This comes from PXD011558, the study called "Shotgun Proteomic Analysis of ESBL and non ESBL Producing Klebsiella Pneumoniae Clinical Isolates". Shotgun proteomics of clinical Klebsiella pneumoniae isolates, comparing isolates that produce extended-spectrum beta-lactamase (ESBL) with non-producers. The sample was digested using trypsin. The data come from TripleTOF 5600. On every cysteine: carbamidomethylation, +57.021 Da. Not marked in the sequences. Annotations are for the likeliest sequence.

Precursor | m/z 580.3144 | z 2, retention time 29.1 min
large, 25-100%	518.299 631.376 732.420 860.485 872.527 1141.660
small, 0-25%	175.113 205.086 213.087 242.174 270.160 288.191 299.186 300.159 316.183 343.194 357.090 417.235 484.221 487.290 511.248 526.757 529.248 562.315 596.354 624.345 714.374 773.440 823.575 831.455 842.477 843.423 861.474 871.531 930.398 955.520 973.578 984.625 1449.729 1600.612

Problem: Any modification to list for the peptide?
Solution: None.

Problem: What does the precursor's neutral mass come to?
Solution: 1158.614 Da, i.e. (m/z − 1.00728) × 2.

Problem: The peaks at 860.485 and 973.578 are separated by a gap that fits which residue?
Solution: A difference of 113.093 is observed; it matches leucine or isoleucine (L/I), residue mass 113.084.

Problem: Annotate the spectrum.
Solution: y1+ = 175.113, y3+ = 417.235, y4+ = 518.299, y5+ = 631.376, y5++ = 316.183, y6+ = 732.420, y7+ = 860.485, y8+ = 973.578, y8++ = 487.290, b3+ = 300.159, b5+ = 529.248, y7-H2O+ = 842.477, y7-NH3+ = 843.423, y8-H2O+ = 955.520, b5-H2O+ = 511.248, b6-H2O+ = 624.345, internal LQT = 343.194

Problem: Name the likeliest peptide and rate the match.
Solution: {"ADLQTLTELR": 0.99}

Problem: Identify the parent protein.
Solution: Thioredoxin-like protein (SAMEA4873632_04425, A0A9Q5ZMD4), residues 191 to 200; number of other genes with the same peptide: 34.

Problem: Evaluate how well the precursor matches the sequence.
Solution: Expected m/z 580.3195; deviation -8.8 ppm.

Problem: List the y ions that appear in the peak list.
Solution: y1, y3, y4, y5, y6, y7 and y8.